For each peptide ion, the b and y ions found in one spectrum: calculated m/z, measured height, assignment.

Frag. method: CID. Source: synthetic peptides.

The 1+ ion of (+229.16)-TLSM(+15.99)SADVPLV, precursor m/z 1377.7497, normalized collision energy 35
```text
- 531.334 | 1 <b3>
- 678.369 | 2 <b4>
- 765.401 | 2 <b5>
- 836.439 | 4 <b6>
- 934.455 | 1 <y9>
- 951.465 | 53 <b7>
- 1050.534 | 100 <b8>
- 1147.587 | 1 <b9>
- 1260.671 | 15 <b10>
```

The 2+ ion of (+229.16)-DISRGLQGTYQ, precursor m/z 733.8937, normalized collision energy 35
```text
- 310.140 | 24 <y2>
- 345.197 | 71 <b1>
- 379.722 | 4 <b5^2>
- 411.187 | 1 <y3>
- 436.264 | 6 <b6^2>
- 458.281 | 21 <b2>
- 468.209 | 3 <y4>
- 500.293 | 42 <b7^2>
- 528.804 | 12 <b8^2>
- 545.313 | 13 <b3>
- 561.799 | 5 <y10^2>
- 579.327 | 64 <b9^2>
- 596.267 | 6 <y5>
- 660.859 | 100 <b10^2>
- 701.414 | 21 <b4>
- 709.352 | 2 <y6>
- 758.436 | 6 <b5>
- 766.373 | 3 <y7>
- 871.520 | 20 <b6>
- 922.474 | 8 <y8>
- 999.578 | 28 <b7>
- 1009.506 | 31 <y9>
- 1056.600 | 9 <b8>
- 1122.590 | 75 <y10>
- 1157.648 | 21 <b9>
- 1320.711 | 19 <b10>
```

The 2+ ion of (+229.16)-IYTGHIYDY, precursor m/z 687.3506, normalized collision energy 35
```text
- 297.108 | 2 <y2>
- 343.254 | 9 <b1>
- 401.226 | 40 <b5^2>
- 457.768 | 41 <b6^2>
- 460.171 | 5 <y3>
- 506.318 | 2 <b2>
- 516.227 | 19 <y8^2>
- 539.300 | 35 <b7^2>
- 573.255 | 4 <y4>
- 596.814 | 100 <b8^2>
- 607.365 | 3 <b3>
- 664.387 | 17 <b4>
- 801.446 | 21 <b5>
- 868.384 | 1 <y7>
- 914.530 | 22 <b6>
- 1031.447 | 23 <y8>
```

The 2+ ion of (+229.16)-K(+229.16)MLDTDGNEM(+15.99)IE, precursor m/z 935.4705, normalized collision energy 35
```text
- 408.180 | 2 <y3>
- 581.831 | 51 <b6^2>
- 587.428 | 6 <b1>
- 667.363 | 16 <b8^2>
- 708.287 | 3 <y6>
- 718.469 | 10 <b2>
- 731.884 | 54 <b9^2>
- 805.402 | 100 <b10^2>
- 831.553 | 10 <b3>
- 861.944 | 56 <b11^2>
- 924.362 | 2 <y8>
- 946.580 | 33 <b4>
- 1047.627 | 3 <b5>
- 1162.654 | 38 <b6>
- 1219.676 | 3 <b7>
- 1333.719 | 5 <b8>
- 1462.761 | 6 <b9>
```

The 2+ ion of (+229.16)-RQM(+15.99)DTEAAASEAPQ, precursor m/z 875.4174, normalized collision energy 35
```text
- 315.166 | 6 <y3>
- 610.301 | 9 <b9^2>
- 653.817 | 6 <b10^2>
- 718.338 | 69 <b11^2>
- 744.352 | 6 <y8>
- 753.856 | 100 <b12^2>
- 776.392 | 22 <b4>
- 802.383 | 12 <b13^2>
- 974.443 | 3 <y10>
- 1006.482 | 9 <b6>
- 1077.520 | 6 <b7>
- 1148.557 | 9 <b8>
- 1219.594 | 9 <b9>
- 1306.626 | 3 <b10>
- 1435.668 | 9 <b11>
- 1506.706 | 41 <b12>
```

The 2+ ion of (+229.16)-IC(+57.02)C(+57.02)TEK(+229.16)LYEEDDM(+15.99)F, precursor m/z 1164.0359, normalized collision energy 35
```text
- 343.254 | 1 <b1>
- 682.378 | 5 <b7^2>
- 764.363 | 11 <b4>
- 828.430 | 17 <b9^2>
- 832.882 | 2 <y11^2>
- 893.406 | 28 <b5>
- 912.897 | 2 <y12^2>
- 950.465 | 62 <b11^2>
- 964.324 | 3 <y7>
- 1007.979 | 100 <b12^2>
- 1077.408 | 2 <y8>
- 1081.496 | 18 <b13^2>
- 1250.664 | 5 <b6>
- 1363.748 | 6 <b7>
- 1434.666 | 4 <y9>
- 1526.811 | 6 <b8>
- 1563.709 | 1 <y10>
- 1655.854 | 3 <b9>
- 1664.756 | 2 <y11>
- 1984.818 | 3 <y13>
```

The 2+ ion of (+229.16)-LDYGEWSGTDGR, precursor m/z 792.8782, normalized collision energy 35
```text
- 232.140 | 23 <y2>
- 343.254 | 9 <b1>
- 347.167 | 4 <y3>
- 458.281 | 81 <b2>
- 505.237 | 13 <y5>
- 592.269 | 6 <y6>
- 621.345 | 14 <b3>
- 678.366 | 11 <b4>
- 778.348 | 36 <y7>
- 807.409 | 40 <b5>
- 907.390 | 3 <y8>
- 964.412 | 16 <y9>
- 993.488 | 17 <b6>
- 1080.520 | 21 <b7>
- 1127.475 | 80 <y10>
- 1137.541 | 6 <b8>
- 1238.589 | 3 <b9>
- 1242.502 | 23 <y11>
- 1353.616 | 100 <b10>
- 1410.637 | 7 <b11>
```

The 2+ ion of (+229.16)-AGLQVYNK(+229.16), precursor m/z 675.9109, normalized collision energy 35
```text
- 301.207 | 24 <b1>
- 358.229 | 26 <b2>
- 376.276 | 25 <y1>
- 471.313 | 46 <b3>
- 490.319 | 39 <y2>
- 599.371 | 84 <b4>
- 653.382 | 100 <y3>
- 698.440 | 52 <b5>
- 752.450 | 55 <y4>
- 861.503 | 31 <b6>
- 880.509 | 51 <y5>
- 975.546 | 23 <b7>
- 993.593 | 21 <y6>
- 1050.615 | 49 <y7>
```

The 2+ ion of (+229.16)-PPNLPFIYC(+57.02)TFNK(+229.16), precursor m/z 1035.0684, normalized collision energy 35
```text
- 376.276 | 24 <y1>
- 490.319 | 12 <y2>
- 538.319 | 25 <b3>
- 587.810 | 6 <y7^2>
- 637.387 | 8 <y3>
- 651.403 | 51 <b4>
- 709.871 | 3 <y9^2>
- 738.435 | 15 <y4>
- 748.456 | 4 <b5>
- 766.413 | 6 <y10^2>
- 823.434 | 3 <y11^2>
- 871.961 | 2 <y12^2>
- 895.524 | 21 <b6>
- 898.465 | 24 <y5>
- 1008.608 | 25 <b7>
- 1061.529 | 36 <y6>
- 1171.671 | 11 <b8>
- 1174.613 | 14 <y7>
- 1321.681 | 5 <y8>
- 1331.702 | 9 <b9>
- 1418.734 | 100 <y9>
- 1432.750 | 5 <b10>
- 1531.818 | 7 <y10>
- 1579.818 | 8 <b11>
- 1645.861 | 4 <y11>
- 1693.861 | 11 <b12>
- 1742.914 | 21 <y12>
```

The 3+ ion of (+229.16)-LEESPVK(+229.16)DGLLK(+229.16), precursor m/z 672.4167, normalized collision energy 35
```text
- 343.254 | 13 <b1>
- 376.276 | 23 <y1>
- 472.297 | 25 <b2>
- 489.360 | 19 <y2>
- 566.379 | 16 <y6^2>
- 601.339 | 34 <b3>
- 602.444 | 12 <y3>
- 615.913 | 3 <y7^2>
- 621.379 | 45 <b7^2>
- 659.465 | 100 <y4>
- 664.439 | 28 <y8^2>
- 678.892 | 86 <b8^2>
- 688.371 | 16 <b4>
- 707.955 | 52 <y9^2>
- 763.945 | 23 <b10^2>
- 772.477 | 24 <y10^2>
- 774.492 | 17 <y5>
- 785.424 | 2 <b5>
- 820.487 | 23 <b11^2>
- 836.998 | 46 <y11^2>
- 884.493 | 9 <b6>
- 1131.750 | 1 <y6>
- 1356.777 | 4 <b8>
```

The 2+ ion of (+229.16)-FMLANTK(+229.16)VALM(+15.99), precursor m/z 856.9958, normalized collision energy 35
```text
- 377.239 | 5 <b1>
- 508.279 | 8 <b2>
- 621.363 | 9 <b3>
- 632.878 | 18 <b7^2>
- 682.412 | 29 <b8^2>
- 692.400 | 8 <b4>
- 717.931 | 84 <b9^2>
- 774.473 | 100 <b10^2>
- 806.443 | 8 <b5>
- 907.491 | 6 <b6>
- 1021.591 | 5 <y7>
- 1092.628 | 6 <y8>
- 1205.713 | 4 <y9>
- 1264.749 | 3 <b7>
- 1336.753 | 4 <y10>
- 1363.817 | 2 <b8>
- 1434.854 | 2 <b9>
```

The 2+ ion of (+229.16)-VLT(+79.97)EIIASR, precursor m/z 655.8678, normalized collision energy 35
```text
- 262.151 | 7 <y2>
- 329.239 | 21 <b1>
- 333.188 | 23 <y3>
- 344.703 | 3 <y6^2>
- 442.323 | 28 <b2>
- 446.272 | 44 <y4>
- 491.752 | 4 <y8^2>
- 559.356 | 39 <y5>
- 623.337 | 48 <b3>
- 688.399 | 100 <y6>
- 752.379 | 11 <b4>
- 865.463 | 33 <b5>
- 869.413 | 8 <y7>
- 978.547 | 23 <b6>
- 982.497 | 7 <y8>
- 1049.584 | 12 <b7>
- 1136.617 | 4 <b8>
```

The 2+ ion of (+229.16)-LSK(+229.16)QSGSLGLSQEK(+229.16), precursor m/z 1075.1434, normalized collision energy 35
```text
- 343.254 | 9 <b1>
- 376.276 | 49 <y1>
- 430.286 | 6 <b2>
- 505.318 | 26 <y2>
- 573.848 | 6 <b7^2>
- 574.330 | 1 <y9^2>
- 630.390 | 5 <b8^2>
- 633.377 | 21 <y3>
- 658.901 | 13 <b9^2>
- 715.443 | 14 <b10^2>
- 720.409 | 79 <y4>
- 758.959 | 11 <b11^2>
- 787.544 | 39 <b3>
- 822.988 | 13 <b12^2>
- 833.493 | 24 <y5>
- 860.504 | 21 <y12^2>
- 887.509 | 52 <b13^2>
- 890.514 | 100 <y6>
- 904.020 | 54 <y13^2>
- 915.603 | 66 <b4>
- 1002.635 | 35 <b5>
- 1003.599 | 49 <y7>
- 1059.656 | 30 <b6>
- 1090.631 | 19 <y8>
- 1146.688 | 44 <b7>
- 1147.652 | 73 <y9>
- 1234.684 | 71 <y10>
- 1259.772 | 55 <b8>
- 1316.794 | 42 <b9>
- 1362.743 | 32 <y11>
- 1429.878 | 58 <b10>
- 1516.910 | 20 <b11>
- 1644.969 | 23 <b12>
- 1720.000 | 10 <y12>
- 1774.011 | 46 <b13>
- 1807.033 | 25 <y13>
```